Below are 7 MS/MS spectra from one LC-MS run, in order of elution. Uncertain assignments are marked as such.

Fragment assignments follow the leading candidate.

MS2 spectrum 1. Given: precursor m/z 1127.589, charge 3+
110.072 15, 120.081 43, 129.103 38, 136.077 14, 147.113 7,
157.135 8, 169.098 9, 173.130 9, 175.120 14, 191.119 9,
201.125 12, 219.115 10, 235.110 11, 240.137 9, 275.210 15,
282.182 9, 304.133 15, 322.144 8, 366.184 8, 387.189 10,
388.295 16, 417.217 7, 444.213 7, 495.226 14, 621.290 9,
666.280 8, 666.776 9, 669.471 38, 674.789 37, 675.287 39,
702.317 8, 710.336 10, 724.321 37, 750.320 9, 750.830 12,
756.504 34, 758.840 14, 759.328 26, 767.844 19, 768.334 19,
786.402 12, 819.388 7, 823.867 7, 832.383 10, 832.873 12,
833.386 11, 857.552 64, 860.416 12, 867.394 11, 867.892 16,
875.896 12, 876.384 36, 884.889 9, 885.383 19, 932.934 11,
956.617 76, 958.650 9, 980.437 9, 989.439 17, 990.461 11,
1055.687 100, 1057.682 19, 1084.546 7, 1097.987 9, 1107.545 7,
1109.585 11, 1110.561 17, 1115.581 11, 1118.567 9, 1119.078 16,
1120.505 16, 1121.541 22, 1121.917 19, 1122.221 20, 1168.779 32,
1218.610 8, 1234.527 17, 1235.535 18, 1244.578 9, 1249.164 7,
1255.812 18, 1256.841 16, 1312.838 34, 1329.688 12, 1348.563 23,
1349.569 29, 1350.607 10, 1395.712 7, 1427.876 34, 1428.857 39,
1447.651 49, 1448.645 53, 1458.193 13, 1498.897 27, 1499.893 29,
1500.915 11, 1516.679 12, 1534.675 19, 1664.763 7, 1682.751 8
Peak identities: imm. H 110.072, imm. F 120.081, y1-H2O 129.103, y1 147.113, internal-PA 169.098, internal-SL-CO 173.130, a2 191.119, internal-SL 201.125, b2 219.115, internal-SF 235.110, y2 275.210, internal-PAI 282.182, internal-SFS-H2O 304.133, internal-SFS 322.144, b3 366.184, internal-SLAD 387.189, y3 388.295, b4 495.226, b11-NH3^2 666.280, b11-NH3^2 13C 666.776, y6 669.471, b11^2 674.789, b11^2 13C 675.287, b12^2 724.321, y7 756.504, b13-H2O^2 758.840, b13-NH3^2 759.328, b13^2 767.844, b14-H2O^2 832.383, b14-NH3^2 832.873, y8 857.552, b15-H2O^2 875.896, b15-NH3^2 876.384, b15^2 884.889, b16-NH3^2 932.934, y9 956.617, b8 989.439, y10 1055.687, b20-NH3^2 1097.987, b9 1120.505, y11 1168.779, b10 1234.527, b10 13C 1235.535, y12 1255.812, y13 1312.838, b11 1348.563, b11 13C 1349.569, y14 1427.876, b12 1447.651, b12 13C 1448.645, y15 1498.897, y15 13C 1499.893, b13-H2O 1516.679, b13 1534.675
Best candidate: AFFEVEHEMNNVSFSLADGSIVVTSPAIIKK at M+1
Match probability: 0.99
Alternative assignments: none close
Modifications: none | Intensity explained: 70% | Source protein: DUF342 domain-containing protein (DVU_1448, Q72C36) | Species: Nitratidesulfovibrio vulgaris | Measured neutral mass: 3379.745 Da (M+1 peak)

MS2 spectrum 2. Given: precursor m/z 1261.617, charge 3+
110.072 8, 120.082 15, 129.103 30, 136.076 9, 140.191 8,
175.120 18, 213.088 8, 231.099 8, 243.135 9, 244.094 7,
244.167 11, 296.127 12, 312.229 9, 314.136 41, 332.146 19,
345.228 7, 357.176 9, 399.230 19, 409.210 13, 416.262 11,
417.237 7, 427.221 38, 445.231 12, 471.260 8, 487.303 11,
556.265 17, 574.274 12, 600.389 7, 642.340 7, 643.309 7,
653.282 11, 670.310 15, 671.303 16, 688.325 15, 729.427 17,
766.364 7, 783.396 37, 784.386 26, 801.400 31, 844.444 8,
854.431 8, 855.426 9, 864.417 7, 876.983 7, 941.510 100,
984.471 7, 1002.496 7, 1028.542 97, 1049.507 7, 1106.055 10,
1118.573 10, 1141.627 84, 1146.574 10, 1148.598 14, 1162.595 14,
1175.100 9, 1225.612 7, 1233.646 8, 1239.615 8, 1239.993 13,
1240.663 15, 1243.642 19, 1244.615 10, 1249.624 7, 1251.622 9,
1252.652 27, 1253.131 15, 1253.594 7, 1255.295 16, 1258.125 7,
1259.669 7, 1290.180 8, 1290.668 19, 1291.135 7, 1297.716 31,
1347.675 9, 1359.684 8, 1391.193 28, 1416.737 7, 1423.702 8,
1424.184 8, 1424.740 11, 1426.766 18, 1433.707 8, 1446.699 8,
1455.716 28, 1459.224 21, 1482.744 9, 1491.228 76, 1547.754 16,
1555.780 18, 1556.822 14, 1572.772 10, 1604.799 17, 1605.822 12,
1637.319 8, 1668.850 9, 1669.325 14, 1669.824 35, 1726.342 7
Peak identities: imm. Y 136.076, y1 175.120, b2-H2O 213.088, b2 231.099, internal-IE 243.135, internal-EN 244.094, b3-H2O 314.136, b3 332.146, y3 345.228, internal-IEN 357.176, y4-NH3 399.230, y4 416.262, a4 417.237, b4-H2O 427.221, b4 445.231, y9^2 471.260, y5 487.303, b5-H2O 556.265, b5 574.274, y6 600.389, b6-H2O 670.310, b6-NH3 671.303, b6 688.325, y7 729.427, b7-H2O 783.396, b7-NH3 784.386, b7 801.400, y8 844.444, b8-H2O 854.431, b8-NH3 855.426, y9 941.510, b9-NH3 984.471, y10 1028.542, y20^2 1118.573, y11 1141.627, y21^2 1175.100, y22^2 1225.612, parent-H2O^3 1255.295, y23^2 1290.180, y13 1297.716, y24^2 1347.675, y25^2 1391.193, y26-CH4SO^2 1423.702, y14 1426.766, y26-H2O^2 1446.699, y26^2 1455.716, y27-CH4SO^2 1459.224, y27^2 1491.228, y28^2 1547.754, y15 1555.780, y29^2 1604.799, y30-CH4SO^2 1637.319, y16 1668.850, y30^2 1669.325, y30^2 13C 1669.824
Best candidate: ETTIENIAESDETLM[Oxidation]EKYLEEGVLSPDELAAGLR at M+1
Match probability: 0.99
Alternative assignments: none close
Modifications: oxidation on M15 | Intensity explained: 70% | Source protein: Elongation factor G (DVU_0881, Q72DP8) | Species: Nitratidesulfovibrio vulgaris | Measured neutral mass: 3781.829 Da (M+1 peak)

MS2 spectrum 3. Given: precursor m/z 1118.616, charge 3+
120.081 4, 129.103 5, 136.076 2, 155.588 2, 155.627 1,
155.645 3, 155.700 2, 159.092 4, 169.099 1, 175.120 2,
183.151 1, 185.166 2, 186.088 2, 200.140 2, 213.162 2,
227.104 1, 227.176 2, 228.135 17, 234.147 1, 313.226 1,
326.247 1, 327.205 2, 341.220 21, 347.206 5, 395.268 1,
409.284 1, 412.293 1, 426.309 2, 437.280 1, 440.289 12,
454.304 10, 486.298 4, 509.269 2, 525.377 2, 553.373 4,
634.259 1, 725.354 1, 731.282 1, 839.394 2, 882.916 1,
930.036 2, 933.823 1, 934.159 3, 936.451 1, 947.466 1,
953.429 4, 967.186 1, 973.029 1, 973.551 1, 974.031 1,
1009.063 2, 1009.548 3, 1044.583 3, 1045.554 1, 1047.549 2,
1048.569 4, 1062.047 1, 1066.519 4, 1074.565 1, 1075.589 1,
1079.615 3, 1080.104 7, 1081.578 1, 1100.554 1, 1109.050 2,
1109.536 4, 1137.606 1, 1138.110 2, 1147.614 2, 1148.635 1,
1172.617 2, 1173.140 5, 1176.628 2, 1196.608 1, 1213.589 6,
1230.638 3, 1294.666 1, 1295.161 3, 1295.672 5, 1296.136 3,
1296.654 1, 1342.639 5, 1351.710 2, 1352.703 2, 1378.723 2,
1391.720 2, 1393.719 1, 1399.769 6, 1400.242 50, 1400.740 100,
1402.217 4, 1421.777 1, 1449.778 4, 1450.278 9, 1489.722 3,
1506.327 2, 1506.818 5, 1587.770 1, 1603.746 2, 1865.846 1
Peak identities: imm. W 159.092, y1 175.120, a2 200.140, b2 228.135, a3 313.226, b3 341.220, y3 347.206, a4 426.309, b4-NH3 437.280, b4 454.304, a5 525.377, b5 553.373, y18^2 973.029, y23^2 1172.617, b11-NH3 1176.628, y10 1196.608, y25^2 1294.666, y25^2 13C 1295.161, y25^2 13C2 1295.672
Best candidate: INILVPIEDADAAASPLVLAAPWTPPRPDATR at M+3
Match probability: 0.90
Alternative assignments: none close
Modifications: none | Intensity explained: 20% | Source protein: Aminotransferase class IV (DVU_0362, Q72F53) | Species: Nitratidesulfovibrio vulgaris | Measured neutral mass: 3352.826 Da (M+3 peak)

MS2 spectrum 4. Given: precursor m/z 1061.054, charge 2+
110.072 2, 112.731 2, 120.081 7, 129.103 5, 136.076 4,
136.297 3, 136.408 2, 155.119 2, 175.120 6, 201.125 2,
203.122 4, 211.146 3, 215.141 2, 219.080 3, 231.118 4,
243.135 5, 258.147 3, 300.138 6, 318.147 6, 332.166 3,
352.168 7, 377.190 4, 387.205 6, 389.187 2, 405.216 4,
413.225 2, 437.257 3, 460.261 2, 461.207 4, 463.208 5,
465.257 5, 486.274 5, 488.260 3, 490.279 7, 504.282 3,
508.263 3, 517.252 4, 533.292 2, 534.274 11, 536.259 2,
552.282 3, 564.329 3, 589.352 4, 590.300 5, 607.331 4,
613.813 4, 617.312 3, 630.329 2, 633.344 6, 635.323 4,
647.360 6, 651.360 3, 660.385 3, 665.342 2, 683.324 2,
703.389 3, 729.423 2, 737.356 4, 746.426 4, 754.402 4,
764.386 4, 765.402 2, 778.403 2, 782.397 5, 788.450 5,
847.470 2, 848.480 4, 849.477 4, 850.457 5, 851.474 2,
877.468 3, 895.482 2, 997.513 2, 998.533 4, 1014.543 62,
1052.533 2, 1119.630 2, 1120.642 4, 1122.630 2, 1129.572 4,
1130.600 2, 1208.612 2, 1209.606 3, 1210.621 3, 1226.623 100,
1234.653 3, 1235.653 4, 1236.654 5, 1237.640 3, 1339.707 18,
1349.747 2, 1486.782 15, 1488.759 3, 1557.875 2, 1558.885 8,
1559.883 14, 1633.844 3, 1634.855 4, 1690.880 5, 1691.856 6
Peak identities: imm. F 120.081, y1 175.120, internal-SL 201.125, a2 203.122, internal-LP 211.146, internal-MS 219.080, b2 231.118, internal-SLG 258.147, b3-H2O 300.138, b3 318.147, internal-MSL 332.166, internal-GFF 352.168, y2 377.190, internal-MSLG 389.187, internal-SLGF 405.216, b4-H2O 413.225, a5 460.261, internal-AVIW[Oxidation] 486.274, b5 488.260, y3 490.279, y4 589.352, a6 607.331, y10^2 613.813, b6-H2O 617.312, b6 635.323, y5 660.385, a7 754.402, b7-H2O 764.386, b7 782.397, y6 788.450, b8-H2O 877.468, b8 895.482, y8-NH3 997.513, y8 1014.543, parent-NH3^2 1052.533, y9 1129.572, y10-H2O 1208.612, y10-NH3 1209.606, y10 1226.623, y11 1339.707, y12 1486.782, y13 1633.844, y13 13C 1634.855, y14 1690.880
Best candidate: VMSLGFFLPDPEQAVIW[Oxidation]R
Match probability: 0.90
Alternative assignments: none close
Modifications: oxidation on W17 | Intensity explained: 62% | Source protein: Iron-sulfur cluster carrier protein (DVU_2109, Q72A88) | Species: Nitratidesulfovibrio vulgaris | Measured neutral mass: 2120.093 Da

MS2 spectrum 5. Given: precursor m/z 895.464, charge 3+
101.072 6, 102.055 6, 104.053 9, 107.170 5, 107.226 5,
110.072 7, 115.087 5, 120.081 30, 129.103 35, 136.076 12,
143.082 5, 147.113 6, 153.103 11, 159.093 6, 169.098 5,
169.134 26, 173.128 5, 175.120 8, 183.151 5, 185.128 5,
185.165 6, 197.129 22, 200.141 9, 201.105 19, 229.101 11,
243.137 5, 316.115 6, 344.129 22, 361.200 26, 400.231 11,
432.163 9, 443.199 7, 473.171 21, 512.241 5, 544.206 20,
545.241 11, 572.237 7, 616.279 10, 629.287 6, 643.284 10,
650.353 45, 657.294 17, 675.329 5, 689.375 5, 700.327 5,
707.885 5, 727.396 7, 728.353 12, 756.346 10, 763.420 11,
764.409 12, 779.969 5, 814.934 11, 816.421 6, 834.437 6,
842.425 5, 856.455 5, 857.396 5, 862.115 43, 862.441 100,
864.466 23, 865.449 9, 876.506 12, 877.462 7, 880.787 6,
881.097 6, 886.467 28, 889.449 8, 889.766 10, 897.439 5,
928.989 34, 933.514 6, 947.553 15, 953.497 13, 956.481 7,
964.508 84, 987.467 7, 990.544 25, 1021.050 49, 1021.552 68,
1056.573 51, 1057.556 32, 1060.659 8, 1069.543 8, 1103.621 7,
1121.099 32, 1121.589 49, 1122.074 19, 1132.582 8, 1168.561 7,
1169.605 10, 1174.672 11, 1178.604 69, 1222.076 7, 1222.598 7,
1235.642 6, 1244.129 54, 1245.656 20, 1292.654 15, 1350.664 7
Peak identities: imm. E 102.055, imm. M 104.053, imm. W 159.093, a2 169.134, y1 175.120, internal-AL 185.128, b2 197.129, internal-PM-CO 201.105, internal-PM 229.101, internal-LE 243.137, internal-DEA 316.115, internal-PMD 344.129, y2 361.200, b4 443.199, internal-PMDE 473.171, internal-PMDEA 544.206, b5 572.237, b6 643.284, y10^2 650.353, internal-PMDEAL 657.294, y12^2 764.409, y13^2 814.934, y14^2 864.466, y6 886.467, parent-NH3^3 889.449, y15^2 928.989, y16^2 964.508, y17^2 1021.050, y17^2 13C 1021.552, y18^2 1056.573, y19^2 1121.099, y9-NH3 1169.605, y20^2 1178.604, y21^2 1244.129, y22^2 1292.654
Best candidate: VPMDEALAEVTLDISGRPWLEWR at M+1
Match probability: 0.99
Alternative assignments: none close
Modifications: none | Intensity explained: 52% | Source protein: Imidazoleglycerol-phosphate dehydratase (hisB, P61659) | Species: Nitratidesulfovibrio vulgaris | Measured neutral mass: 2683.370 Da (M+1 peak)

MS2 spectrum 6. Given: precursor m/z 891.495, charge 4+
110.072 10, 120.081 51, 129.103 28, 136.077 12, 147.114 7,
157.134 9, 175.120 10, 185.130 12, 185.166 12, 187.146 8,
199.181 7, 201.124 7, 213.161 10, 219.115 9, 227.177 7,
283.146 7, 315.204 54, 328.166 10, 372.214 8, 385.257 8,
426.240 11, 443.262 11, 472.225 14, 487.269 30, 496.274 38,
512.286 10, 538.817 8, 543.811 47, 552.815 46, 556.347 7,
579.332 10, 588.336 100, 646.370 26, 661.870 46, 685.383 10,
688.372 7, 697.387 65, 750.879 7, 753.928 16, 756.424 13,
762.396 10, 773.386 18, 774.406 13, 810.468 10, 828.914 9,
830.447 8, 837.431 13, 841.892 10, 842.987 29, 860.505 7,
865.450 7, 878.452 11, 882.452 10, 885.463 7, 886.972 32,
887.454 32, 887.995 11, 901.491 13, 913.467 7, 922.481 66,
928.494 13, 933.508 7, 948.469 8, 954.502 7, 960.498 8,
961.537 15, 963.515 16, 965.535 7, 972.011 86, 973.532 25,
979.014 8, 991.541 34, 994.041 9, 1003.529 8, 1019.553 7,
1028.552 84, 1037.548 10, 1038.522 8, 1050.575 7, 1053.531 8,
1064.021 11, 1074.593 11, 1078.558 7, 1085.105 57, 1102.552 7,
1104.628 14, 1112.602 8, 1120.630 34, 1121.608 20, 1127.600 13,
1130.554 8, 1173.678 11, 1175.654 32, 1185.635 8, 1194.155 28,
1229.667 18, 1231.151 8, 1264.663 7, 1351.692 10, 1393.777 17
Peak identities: imm. H 110.072, imm. F 120.081, y1-H2O 129.103, y1 147.114, internal-IA-CO 157.134, internal-IA 185.130, internal-LV-CO 185.166, internal-IL-CO 199.181, y2-NH3 201.124, internal-LV 213.161, internal-AF 219.115, internal-IL 227.177, y3 315.204, b7^2 372.214, y4-NH3 426.240, y4 443.262, b4-NH3 487.269, b9^2 496.274, b10-H2O^2 543.811, b10^2 552.815, y5 556.347, b11-H2O^2 579.332, b11^2 588.336, b6 646.370, b12^2 661.870, y6 685.383, b13-H2O^2 688.372, b13^2 697.387, b14^2 753.928, y7 756.424, y15^2 773.386, b15^2 810.468, y16-NH3^2 828.914, y16^2 837.431, y17-NH3^2 878.452, y17^2 886.972, y18-H2O^2 913.467, y18^2 922.481, y19^2 972.011, b9-H2O 973.532, b9 991.541, y20-H2O^2 1019.553, y20^2 1028.552, y21^2 1085.105, b10 1104.628, y22^2 1120.630, y11 1127.600, b11 1175.654, y23-NH3^2 1185.635, y23^2 1194.155, y24^2 1229.667, y12 1264.663, y13 1351.692, b13 1393.777
Best candidate: SFRIAAPFTLAFAILVAVQGHSHGNTVAEIQPAK at M+1
Match probability: 0.99
Alternative assignments: none close
Modifications: none | Intensity explained: 74% | Source protein: Cytochrome d ubiquinol oxidase, subunit I (cydA, Q726A2) | Species: Nitratidesulfovibrio vulgaris | Measured neutral mass: 3561.951 Da (M+1 peak)

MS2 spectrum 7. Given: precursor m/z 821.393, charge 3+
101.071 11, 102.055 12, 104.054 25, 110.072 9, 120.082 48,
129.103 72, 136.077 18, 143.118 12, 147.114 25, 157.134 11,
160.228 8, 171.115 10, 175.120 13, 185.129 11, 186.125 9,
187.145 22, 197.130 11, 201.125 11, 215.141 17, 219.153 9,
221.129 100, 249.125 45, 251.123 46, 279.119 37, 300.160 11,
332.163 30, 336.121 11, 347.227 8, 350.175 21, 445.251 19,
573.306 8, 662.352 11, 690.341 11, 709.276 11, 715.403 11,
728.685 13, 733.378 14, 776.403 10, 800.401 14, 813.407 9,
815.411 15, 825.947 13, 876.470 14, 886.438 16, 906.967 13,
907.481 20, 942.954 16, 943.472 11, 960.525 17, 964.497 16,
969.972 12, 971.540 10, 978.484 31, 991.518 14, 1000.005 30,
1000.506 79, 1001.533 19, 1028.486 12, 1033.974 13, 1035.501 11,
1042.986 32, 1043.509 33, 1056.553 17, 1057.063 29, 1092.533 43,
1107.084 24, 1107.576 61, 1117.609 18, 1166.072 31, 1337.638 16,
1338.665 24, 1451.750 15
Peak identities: imm. E 102.055, imm. M 104.054, imm. F 120.082, y1-H2O 129.103, y1 147.114, a2 251.123, b2 279.119, internal-VEA 300.160, y3 347.227, y20^3 728.685, y7 733.378, y17^2 942.954, y18-NH3^2 969.972, y18^2 978.484, y19-H2O^2 1033.974, y19^2 1042.986, y20^2 1092.533, y21^2 1166.072
Best candidate: MFVEALEEIAMDIAKEAADLSK plus a calcium ion in place of two protons (+37.947 Da), site not determined
Match probability: 0.40
Alternative assignments: none close
Measured neutral mass: 2461.157 Da

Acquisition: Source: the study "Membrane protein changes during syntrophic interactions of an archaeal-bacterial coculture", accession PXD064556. Species listed for the study: Nitratidesulfovibrio vulgaris str. Hildenborough and Methanococcus maripaludis S2. Sample details: material: whole cells; medium: CCMA medium, anaerobic, 37 °C; time: stationary phase. Enzyme used for proteolysis: trypsin. MS instrument: Orbitrap Exploris 480 | fragmentation: HCD.